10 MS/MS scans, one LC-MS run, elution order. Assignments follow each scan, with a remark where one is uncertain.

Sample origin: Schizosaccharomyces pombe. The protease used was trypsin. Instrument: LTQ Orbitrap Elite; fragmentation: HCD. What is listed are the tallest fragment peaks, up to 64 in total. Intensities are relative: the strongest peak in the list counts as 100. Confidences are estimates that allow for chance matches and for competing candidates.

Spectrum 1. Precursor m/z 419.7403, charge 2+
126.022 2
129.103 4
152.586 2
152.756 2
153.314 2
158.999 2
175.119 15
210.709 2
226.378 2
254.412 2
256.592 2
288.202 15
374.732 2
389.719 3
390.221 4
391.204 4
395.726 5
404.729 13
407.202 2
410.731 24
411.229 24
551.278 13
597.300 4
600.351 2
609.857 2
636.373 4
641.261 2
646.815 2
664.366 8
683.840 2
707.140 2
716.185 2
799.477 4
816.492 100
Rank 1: KLASELR, carrying a sodium ion in place of a proton (+21.982 Da) at an undetermined site (very likely)
Peak annotations:
175.119 → y1
288.202 → y2
597.300 → y5
551.278 → b5
664.366 → b6
636.373 → a6
410.731 → parent-H2O 2+
411.229 → parent-NH3 2+

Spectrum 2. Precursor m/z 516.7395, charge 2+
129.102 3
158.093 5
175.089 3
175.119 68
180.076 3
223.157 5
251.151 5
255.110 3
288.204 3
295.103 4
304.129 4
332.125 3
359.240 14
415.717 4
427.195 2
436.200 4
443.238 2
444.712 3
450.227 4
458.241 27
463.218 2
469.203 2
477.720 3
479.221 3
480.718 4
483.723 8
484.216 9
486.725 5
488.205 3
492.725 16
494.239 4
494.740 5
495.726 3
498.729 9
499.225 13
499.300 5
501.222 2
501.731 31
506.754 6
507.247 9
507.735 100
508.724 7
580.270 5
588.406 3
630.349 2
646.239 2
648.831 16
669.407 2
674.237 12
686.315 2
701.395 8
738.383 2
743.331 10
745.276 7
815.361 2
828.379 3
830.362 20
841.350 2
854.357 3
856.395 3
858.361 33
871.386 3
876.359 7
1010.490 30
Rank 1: no confident match

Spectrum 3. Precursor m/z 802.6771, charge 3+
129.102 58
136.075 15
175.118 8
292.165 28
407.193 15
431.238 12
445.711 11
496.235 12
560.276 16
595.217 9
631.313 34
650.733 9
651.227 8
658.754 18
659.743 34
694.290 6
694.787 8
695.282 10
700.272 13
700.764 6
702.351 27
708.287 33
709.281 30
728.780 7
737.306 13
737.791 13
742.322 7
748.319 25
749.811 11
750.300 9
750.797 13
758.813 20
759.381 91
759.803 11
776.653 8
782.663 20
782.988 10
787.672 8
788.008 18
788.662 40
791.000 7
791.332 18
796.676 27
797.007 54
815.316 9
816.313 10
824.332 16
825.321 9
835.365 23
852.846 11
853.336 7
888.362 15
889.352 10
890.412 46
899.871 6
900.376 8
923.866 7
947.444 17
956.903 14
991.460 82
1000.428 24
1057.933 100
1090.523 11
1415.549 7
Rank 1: YKDSNEGEQNEVTMGAAEQQR, carrying a sodium ion in place of a proton (+21.982 Da) at an undetermined site (very likely)
Peak annotations:
175.118 → y1
431.238 → y3
560.276 → y4
631.313 → y5
702.351 → y6
759.381 → y7
890.412 → y8
445.711 → y8 2+
991.460 → y9
496.235 → y9 2+
1090.523 → y10
742.322 → y13 2+
835.365 → y15 2+
899.871 → y16 2+
956.903 → y17 2+
1000.428 → y18 2+
1057.933 → y19 2+
748.319 → y20 3+
292.165 → b2
407.193 → b3
737.306 → b6
658.754 → b11 2+
1415.549 → b12
708.287 → b12 2+
758.813 → b13 2+
824.332 → b14 2+
852.846 → b15 2+
888.362 → b16 2+
923.866 → b17 2+
749.811 → b13-H2O 2+
750.300 → b13-NH3 2+
815.316 → b14-H2O 2+
796.676 → parent-H2O 3+
797.007 → parent-NH3 3+
136.075 → imm(Y)
750.797 → b13-NH3 2+ 13C
900.376 → y16 2+ 13C

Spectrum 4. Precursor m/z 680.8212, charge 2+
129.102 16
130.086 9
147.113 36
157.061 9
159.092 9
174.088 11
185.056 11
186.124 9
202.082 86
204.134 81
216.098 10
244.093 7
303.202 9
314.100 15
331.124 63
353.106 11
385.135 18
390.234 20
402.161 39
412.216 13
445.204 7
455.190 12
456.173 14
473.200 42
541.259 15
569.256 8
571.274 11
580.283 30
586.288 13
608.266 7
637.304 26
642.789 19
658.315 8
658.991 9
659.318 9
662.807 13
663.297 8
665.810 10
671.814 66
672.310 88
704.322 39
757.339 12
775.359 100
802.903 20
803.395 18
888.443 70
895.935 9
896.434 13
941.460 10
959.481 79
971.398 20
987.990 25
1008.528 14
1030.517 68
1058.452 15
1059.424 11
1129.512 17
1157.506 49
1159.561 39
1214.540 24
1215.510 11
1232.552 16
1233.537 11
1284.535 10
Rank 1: SNEAAIAYESVGK + a sodium ion in place of a proton (+21.982 Da) (site open) (very likely)
Peak annotations:
147.113 → y1
204.134 → y2
303.202 → y3
390.234 → y4
541.259 → y5
704.322 → y6
775.359 → y7
888.443 → y8
959.481 → y9
1030.517 → y10
1159.561 → y11
580.283 → y11 2+
637.304 → y12 2+
202.082 → b2
331.124 → b3
402.161 → b4
473.200 → b5
586.288 → b6
1157.506 → b11
1214.540 → b12
129.102 → y1-H2O
130.086 → y1-NH3
186.124 → y2-H2O
571.274 → y11-H2O 2+
185.056 → b2-NH3
314.100 → b3-NH3
385.135 → b4-NH3
455.190 → b5-H2O
456.173 → b5-NH3
569.256 → b6-NH3
174.088 → a2
445.204 → a5
1129.512 → a11
671.814 → parent-H2O 2+
672.310 → parent-NH3 2+
216.098 → int(NE-CO)
244.093 → int(NE)

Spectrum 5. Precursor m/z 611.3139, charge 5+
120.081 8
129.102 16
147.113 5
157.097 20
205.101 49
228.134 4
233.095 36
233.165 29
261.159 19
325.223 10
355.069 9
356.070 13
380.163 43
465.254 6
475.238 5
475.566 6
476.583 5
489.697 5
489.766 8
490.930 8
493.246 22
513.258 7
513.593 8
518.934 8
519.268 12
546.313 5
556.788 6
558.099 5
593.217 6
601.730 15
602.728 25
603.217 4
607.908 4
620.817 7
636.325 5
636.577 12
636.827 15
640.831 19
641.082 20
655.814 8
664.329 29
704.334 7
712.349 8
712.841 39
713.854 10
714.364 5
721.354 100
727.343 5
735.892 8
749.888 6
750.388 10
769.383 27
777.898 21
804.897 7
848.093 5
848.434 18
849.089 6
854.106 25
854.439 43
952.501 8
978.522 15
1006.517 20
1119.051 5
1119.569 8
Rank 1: TMFLPVKPLESN(-nh3)SALNSQNEHTEVQKK (long shot) or TMFLPVKPLESNSALN(-nh3)SQNEHTEVQKK (long shot)
Too few site-determining ions to place the modification firmly.
Peak annotations (top candidate):
147.113 → y1
556.788 → y9 2+
620.817 → y10 2+
664.329 → y11 2+
721.354 → y12 2+
777.898 → y13 2+
518.934 → y13 3+
854.106 → y23 3+
233.095 → b2
380.163 → b3
493.246 → b4
714.364 → b13 2+
749.888 → b14 2+
129.102 → y1-H2O
655.814 → y11-NH3 2+
712.349 → y12-H2O 2+
712.841 → y12-NH3 2+
769.383 → y13-NH3 2+
804.897 → y14-NH3 2+
475.238 → b4-H2O
854.439 → b16-H2O 2+
205.101 → a2
465.254 → a4
607.908 → parent-NH3 5+
228.134 → int(LN)
233.165 → int(FL-CO)
261.159 → int(FL)
325.223 → int(PVK)
120.081 → imm(F)
519.268 → y13 3+ 13C
750.388 → b14 2+ 13C

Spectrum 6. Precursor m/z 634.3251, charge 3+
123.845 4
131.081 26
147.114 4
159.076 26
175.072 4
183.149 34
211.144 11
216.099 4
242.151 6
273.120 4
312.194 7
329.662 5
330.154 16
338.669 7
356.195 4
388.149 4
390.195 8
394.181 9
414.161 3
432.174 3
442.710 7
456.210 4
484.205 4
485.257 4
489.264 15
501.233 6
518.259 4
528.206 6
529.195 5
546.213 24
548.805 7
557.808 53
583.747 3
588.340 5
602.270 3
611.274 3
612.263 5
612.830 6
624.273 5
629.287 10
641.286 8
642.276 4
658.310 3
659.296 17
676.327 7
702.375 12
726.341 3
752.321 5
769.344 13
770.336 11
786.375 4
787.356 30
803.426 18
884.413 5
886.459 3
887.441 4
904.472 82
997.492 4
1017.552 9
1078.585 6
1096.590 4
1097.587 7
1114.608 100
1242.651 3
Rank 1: SAN(deam)SANLQPITTNVVNEK (likely)
Peak annotations:
147.114 → y1
390.195 → y3
489.264 → y4
588.340 → y5
702.375 → y6
803.426 → y7
904.472 → y8
1017.552 → y9
1114.608 → y10
557.808 → y10 2+
1242.651 → y11
159.076 → b2
432.174 → b5
546.213 → b6
659.296 → b7
787.356 → b8
884.413 → b9
997.492 → b10
886.459 → y8-H2O
887.441 → y8-NH3
1096.590 → y10-H2O
1097.587 → y10-NH3
548.805 → y10-H2O 2+
612.830 → y11-H2O 2+
414.161 → b5-H2O
528.206 → b6-H2O
529.195 → b6-NH3
641.286 → b7-H2O
642.276 → b7-NH3
769.344 → b8-H2O
770.336 → b8-NH3
131.081 → a2
183.149 → int(PI-CO)
211.144 → int(PI)
216.099 → int(TN)
242.151 → int(LQ)
273.120 → int(SAN)
356.195 → int(NLQ)

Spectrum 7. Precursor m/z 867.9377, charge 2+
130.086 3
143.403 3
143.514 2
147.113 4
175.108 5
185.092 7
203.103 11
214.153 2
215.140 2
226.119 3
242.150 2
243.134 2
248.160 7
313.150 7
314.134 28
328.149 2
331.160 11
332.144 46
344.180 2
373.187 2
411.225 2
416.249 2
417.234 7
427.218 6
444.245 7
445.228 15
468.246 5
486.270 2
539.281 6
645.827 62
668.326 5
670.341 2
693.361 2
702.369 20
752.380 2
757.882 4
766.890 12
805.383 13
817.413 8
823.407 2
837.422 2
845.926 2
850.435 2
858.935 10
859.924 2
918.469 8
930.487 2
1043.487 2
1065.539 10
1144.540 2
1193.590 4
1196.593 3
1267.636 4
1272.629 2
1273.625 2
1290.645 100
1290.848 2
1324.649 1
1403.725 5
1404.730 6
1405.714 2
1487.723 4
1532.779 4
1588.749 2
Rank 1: TTQ(deam)LPQFLHEAGYTK (near certain)
Peak annotations:
147.113 → y1
248.160 → y2
411.225 → y3
468.246 → y4
539.281 → y5
668.326 → y6
805.383 → y7
918.469 → y8
1065.539 → y9
1193.590 → y10
1290.645 → y11
645.827 → y11 2+
1403.725 → y12
702.369 → y12 2+
1532.779 → y13
766.890 → y13 2+
203.103 → b2
332.144 → b3
445.228 → b4
670.341 → b6
817.413 → b7
930.487 → b8
1196.593 → b10
1267.636 → b11
1324.649 → b12
1487.723 → b13
1588.749 → b14
130.086 → y1-NH3
1272.629 → y11-H2O
1273.625 → y11-NH3
693.361 → y12-H2O 2+
757.882 → y13-H2O 2+
185.092 → b2-H2O
314.134 → b3-H2O
427.218 → b4-H2O
175.108 → a2
417.234 → a4
858.935 → parent-H2O 2+
215.140 → int(Q(deam)L-CO)
226.119 → int(PQ)
243.134 → int(Q(deam)L)
344.180 → int(TQ(deam)L)
373.187 → int(PQF)
486.270 → int(LPQF)
1404.730 → y12 13C

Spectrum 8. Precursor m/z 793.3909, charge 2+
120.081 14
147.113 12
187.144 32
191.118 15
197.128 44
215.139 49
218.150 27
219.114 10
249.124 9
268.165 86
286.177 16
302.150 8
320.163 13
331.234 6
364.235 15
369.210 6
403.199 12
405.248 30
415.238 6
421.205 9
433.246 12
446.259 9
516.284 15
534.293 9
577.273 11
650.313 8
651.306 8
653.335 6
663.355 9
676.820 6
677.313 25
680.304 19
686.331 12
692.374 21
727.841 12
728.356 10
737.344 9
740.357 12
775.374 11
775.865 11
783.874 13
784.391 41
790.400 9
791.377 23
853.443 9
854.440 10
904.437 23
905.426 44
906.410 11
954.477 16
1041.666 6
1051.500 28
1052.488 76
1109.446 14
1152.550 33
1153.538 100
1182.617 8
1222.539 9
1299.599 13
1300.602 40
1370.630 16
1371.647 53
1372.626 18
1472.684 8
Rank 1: LTAFTFNSQ(deam)EDIAK (likely) or LTAFTFN(deam)SQEDIAK (long shot)
Too few site-determining ions to place the modification firmly.
Peak annotations (top candidate):
147.113 → y1
218.150 → y2
331.234 → y3
446.259 → y4
791.377 → y7
905.426 → y8
1052.488 → y9
1153.538 → y10
577.273 → y10 2+
1300.602 → y11
1371.647 → y12
686.331 → y12 2+
1472.684 → y13
215.139 → b2
286.177 → b3
433.246 → b4
534.293 → b5
677.313 → y12-H2O 2+
727.841 → y13-H2O 2+
197.128 → b2-H2O
268.165 → b3-H2O
415.238 → b4-H2O
516.284 → b5-H2O
663.355 → b6-H2O
187.144 → a2
405.248 → a4
784.391 → parent-H2O 2+
191.118 → int(AF-CO)
219.114 → int(AF)
249.124 → int(FT)
302.150 → int(TAF-H2O)
320.163 → int(TAF)
421.205 → int(TAFT)
120.081 → imm(F)

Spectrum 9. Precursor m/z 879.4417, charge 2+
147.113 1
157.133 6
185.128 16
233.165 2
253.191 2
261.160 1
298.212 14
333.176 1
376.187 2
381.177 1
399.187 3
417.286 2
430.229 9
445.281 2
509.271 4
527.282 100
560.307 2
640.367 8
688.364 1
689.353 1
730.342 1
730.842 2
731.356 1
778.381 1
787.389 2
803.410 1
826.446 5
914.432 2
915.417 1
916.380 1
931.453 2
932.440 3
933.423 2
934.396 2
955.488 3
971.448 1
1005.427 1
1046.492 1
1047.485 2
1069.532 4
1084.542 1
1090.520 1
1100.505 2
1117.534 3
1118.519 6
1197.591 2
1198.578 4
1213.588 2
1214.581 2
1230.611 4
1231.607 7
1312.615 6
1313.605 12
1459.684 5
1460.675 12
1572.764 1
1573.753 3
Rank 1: ALLFDQ(deam)NEWLPPGEK (near certain)
Peak annotations:
147.113 → y1
333.176 → y3
430.229 → y4
527.282 → y5
640.367 → y6
826.446 → y7
955.488 → y8
1069.532 → y9
1198.578 → y10
1313.605 → y11
1460.675 → y12
730.842 → y12 2+
1573.753 → y13
787.389 → y13 2+
185.128 → b2
298.212 → b3
445.281 → b4
560.307 → b5
689.353 → b6
932.440 → b8
1118.519 → b9
1231.607 → b10
509.271 → y5-H2O
778.381 → y13-H2O 2+
914.432 → b8-H2O
915.417 → b8-NH3
1100.505 → b9-H2O
1213.588 → b10-H2O
1214.581 → b10-NH3
157.133 → a2
417.286 → a4
1090.520 → a9
233.165 → int(LF-CO)
261.160 → int(LF)
376.187 → int(LFD)
381.177 → int(PPGE)

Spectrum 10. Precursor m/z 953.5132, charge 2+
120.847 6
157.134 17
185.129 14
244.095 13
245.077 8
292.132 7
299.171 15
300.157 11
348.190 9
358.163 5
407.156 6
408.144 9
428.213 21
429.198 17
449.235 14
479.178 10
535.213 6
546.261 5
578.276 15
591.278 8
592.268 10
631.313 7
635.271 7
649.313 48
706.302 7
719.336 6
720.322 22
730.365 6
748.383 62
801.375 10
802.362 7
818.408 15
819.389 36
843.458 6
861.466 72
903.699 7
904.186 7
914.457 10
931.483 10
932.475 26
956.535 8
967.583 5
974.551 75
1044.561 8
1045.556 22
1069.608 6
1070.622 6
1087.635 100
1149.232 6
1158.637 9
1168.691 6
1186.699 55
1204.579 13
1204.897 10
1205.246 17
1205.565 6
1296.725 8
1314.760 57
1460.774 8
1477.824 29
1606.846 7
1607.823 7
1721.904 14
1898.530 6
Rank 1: AIN(deam)EYQVLLIVAETGSGK (very likely)
Peak annotations:
348.190 → y4
449.235 → y5
578.276 → y6
649.313 → y7
748.383 → y8
861.466 → y9
974.551 → y10
1087.635 → y11
1186.699 → y12
1314.760 → y13
1477.824 → y14
1606.846 → y15
1721.904 → y16
185.129 → b2
300.157 → b3
429.198 → b4
592.268 → b5
720.322 → b6
819.389 → b7
932.475 → b8
1045.556 → b9
1158.637 → b10
631.313 → y7-H2O
730.365 → y8-H2O
843.458 → y9-H2O
956.535 → y10-H2O
1070.622 → y11-NH3
1168.691 → y12-H2O
801.375 → b7-H2O
802.362 → b7-NH3
914.457 → b8-H2O
157.134 → a2
245.077 → int(N(deam)E)
358.163 → int(IN(deam)E)